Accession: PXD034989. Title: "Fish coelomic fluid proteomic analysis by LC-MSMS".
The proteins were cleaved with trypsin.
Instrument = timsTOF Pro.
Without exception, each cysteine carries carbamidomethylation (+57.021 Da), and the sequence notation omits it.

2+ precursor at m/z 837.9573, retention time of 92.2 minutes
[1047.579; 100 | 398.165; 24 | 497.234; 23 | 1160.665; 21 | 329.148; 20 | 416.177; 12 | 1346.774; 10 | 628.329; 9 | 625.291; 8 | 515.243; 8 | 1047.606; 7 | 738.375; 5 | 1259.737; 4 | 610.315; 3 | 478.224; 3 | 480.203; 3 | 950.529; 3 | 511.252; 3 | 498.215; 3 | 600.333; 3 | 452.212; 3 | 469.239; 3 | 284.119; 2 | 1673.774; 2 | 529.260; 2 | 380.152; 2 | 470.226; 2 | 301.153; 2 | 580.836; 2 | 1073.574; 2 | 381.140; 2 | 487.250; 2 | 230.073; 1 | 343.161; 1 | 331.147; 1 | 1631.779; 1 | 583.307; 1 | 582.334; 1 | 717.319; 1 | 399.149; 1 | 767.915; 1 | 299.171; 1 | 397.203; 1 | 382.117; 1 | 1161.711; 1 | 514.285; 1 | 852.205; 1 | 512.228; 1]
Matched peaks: 478.224: y4, 625.291: y5 +F, 738.375: y6 +L, 950.529: y8 +LV, 1047.579: y9 +P, 1160.665: y10 +I, 580.836: y10 2+, 1259.737: y11 +V, 1346.774: y12 +S, 230.073: b2 +ND, 329.148: b3 +V, 416.177: b4 +S, 515.243: b5 +V, 628.329: b6 +I, 398.165: b4-H2O, 399.149: b4-NH3, 497.234: b5-H2O, 498.215: b5-NH3, 610.315: b6-H2O, 301.153: a3, 487.250: a5, 600.333: a6
Top hit: NDVSVIPLVLFSTDR, almost certain, 99%
Modified residues: none
Mass error: +0.7 ppm
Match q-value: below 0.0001
Stretches of unproven order: N1-D2, L8-V9, S12-R15